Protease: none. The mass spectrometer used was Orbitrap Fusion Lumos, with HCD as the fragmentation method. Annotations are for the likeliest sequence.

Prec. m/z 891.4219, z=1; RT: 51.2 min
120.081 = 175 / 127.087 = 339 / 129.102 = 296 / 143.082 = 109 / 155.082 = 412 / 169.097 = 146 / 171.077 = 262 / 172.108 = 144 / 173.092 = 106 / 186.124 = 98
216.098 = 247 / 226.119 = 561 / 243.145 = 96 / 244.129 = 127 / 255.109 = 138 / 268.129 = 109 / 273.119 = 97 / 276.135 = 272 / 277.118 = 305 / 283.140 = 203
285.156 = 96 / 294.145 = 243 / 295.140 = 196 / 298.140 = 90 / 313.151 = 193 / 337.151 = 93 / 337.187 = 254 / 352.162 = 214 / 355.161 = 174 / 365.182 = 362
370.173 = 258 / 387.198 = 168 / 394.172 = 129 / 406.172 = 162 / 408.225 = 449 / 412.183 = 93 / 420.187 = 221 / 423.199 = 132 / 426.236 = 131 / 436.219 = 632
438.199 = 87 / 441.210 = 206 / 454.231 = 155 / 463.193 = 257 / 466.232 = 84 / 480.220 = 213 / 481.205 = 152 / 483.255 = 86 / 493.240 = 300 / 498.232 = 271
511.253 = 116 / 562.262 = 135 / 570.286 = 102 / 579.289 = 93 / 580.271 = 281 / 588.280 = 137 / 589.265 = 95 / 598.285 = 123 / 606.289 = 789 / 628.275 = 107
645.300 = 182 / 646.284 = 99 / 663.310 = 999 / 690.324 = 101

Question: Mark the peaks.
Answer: y2 +QF at 294.15; y4 +GS at 438.20; y6 +PA at 606.29; y7 +G at 663.31; b5 at 454.23; b6 +G at 511.25; b7 +S at 598.29; y2-H2O at 276.14; y4-H2O at 420.19; y6-H2O at 588.28; y6-NH3 at 589.27; y7-H2O at 645.30; y7-NH3 at 646.28; b4-H2O at 365.18; b5-H2O at 436.22; b6-H2O at 493.24; b7-H2O at 580.27; a5 at 426.24; a6 at 483.26; a7 at 570.29; int(AGS) at 216.10; int(GPA) at 226.12; int(GSQ-H2O) at 255.11; int(GSQ) at 273.12; int(GPAG) at 283.14; int(PAGS) at 313.15; int(PAGSQ) at 441.21; Imm-F at 120.08

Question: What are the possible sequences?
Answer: EVGPAGSQF
P(correct): 99%

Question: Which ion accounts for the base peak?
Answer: Assignment for m/z 663.310: y7, i.e. the last 7 residues (GPAGSQF), charge 1+.

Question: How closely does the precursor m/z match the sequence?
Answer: The mass error is +1.4 ppm, as the calculated m/z is 891.4207.

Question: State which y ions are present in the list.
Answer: y2, y4, y6 and y7.

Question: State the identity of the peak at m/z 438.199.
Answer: m/z 438.199 corresponds to y4, i.e. the last 4 residues (GSQF), charge 1+.